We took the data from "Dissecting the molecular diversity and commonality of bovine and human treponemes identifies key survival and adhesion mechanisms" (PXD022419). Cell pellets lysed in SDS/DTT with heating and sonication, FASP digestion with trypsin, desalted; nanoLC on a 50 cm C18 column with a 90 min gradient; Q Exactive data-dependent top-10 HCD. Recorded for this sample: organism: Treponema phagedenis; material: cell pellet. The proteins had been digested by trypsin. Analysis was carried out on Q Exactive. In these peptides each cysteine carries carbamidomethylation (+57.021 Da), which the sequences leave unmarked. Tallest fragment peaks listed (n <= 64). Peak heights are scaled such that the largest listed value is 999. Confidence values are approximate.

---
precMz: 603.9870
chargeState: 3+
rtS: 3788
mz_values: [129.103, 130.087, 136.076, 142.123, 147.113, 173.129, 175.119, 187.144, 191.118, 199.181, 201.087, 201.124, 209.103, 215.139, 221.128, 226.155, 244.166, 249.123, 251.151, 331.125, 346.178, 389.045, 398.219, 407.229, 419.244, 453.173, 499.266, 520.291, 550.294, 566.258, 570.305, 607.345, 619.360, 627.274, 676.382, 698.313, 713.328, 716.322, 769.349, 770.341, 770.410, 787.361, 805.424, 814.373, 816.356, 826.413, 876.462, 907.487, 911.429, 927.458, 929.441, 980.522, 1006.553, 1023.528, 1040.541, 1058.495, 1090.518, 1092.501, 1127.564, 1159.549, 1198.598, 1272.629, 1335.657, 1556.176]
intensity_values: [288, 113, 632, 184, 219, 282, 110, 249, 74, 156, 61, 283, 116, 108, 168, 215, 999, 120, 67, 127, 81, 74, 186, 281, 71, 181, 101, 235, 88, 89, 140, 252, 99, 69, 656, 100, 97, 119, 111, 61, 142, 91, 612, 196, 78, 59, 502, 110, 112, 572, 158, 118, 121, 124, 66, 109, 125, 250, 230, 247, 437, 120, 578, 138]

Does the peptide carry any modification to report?
No reportable modification.

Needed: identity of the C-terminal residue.
Lysine, symbol K.

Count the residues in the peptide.
15 residues.

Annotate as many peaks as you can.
{"129.103": "y1-H2O", "130.087": "y1-NH3", "136.076": "Y immonium", "147.113": "y1", "187.144": "a2", "215.139": "b2", "226.155": "y2-H2O", "244.166": "y2", "398.219": "int(FIH)", "407.229": "y3", "453.173": "int(HAED)", "499.266": "int(TFIH)", "607.345": "y5", "770.410": "y6", "927.458": "b8", "1040.541": "b9", "1127.564": "y9", "1198.598": "y10", "1272.629": "b11-H2O", "1335.657": "y11"}

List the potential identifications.
ITFIHAEDLYSLYPK
Posterior probability: 0.99
Probably co-isolated: QSEGGSVAAFAEGVTMIR/3 at m/z 603.96, with y1 175.119, y3 419.244, y4 520.291, y5 619.360, y6 676.382, b8 716.322, b9 787.361, y7 805.424, y8 876.462, y9 1023.528